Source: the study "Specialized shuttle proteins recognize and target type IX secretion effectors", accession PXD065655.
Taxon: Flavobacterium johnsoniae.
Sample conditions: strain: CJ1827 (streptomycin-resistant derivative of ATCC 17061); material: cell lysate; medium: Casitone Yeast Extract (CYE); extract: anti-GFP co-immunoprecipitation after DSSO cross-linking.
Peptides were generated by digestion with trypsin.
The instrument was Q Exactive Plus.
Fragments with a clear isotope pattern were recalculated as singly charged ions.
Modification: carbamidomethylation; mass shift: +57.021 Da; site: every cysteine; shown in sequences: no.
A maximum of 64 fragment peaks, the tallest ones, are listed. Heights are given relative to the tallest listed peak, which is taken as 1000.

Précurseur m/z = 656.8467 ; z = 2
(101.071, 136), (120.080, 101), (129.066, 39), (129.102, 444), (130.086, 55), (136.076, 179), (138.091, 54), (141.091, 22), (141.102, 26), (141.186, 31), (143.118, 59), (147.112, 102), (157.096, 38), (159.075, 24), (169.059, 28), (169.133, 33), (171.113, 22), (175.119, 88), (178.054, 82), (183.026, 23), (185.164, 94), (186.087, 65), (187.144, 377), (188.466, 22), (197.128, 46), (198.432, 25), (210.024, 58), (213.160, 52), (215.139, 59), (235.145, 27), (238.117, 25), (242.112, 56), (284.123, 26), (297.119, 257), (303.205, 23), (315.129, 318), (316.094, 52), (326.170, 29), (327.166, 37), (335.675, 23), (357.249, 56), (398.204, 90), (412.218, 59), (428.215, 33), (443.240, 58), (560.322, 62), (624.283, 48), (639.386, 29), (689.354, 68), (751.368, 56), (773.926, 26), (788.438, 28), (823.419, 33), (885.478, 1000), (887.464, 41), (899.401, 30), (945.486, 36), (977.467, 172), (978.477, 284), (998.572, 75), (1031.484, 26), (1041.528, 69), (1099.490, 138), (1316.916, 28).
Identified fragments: 885.478 y8 | 315.129 b3 | 297.119 b3-18 | 101.071 imm Q | 175.119 y1 | 998.572 y9 | 689.354 y6 | 560.322 y5 | 443.240 y8^2 | 428.215 b4 | 326.170 internal PVE | 169.059 b2-18 | 788.438 y7 | 159.075 a2
ID: EGQLPVEGTINR, 0.99
Modifications: none | Molecular formula: C55H93N17O20 | Monoisotopic mass: 1311.6783 Da | Precursor error: +0.4 ppm | Matched intensity: 38% | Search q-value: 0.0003 | Order not shown by the fragments: E1-Q3, G8-N11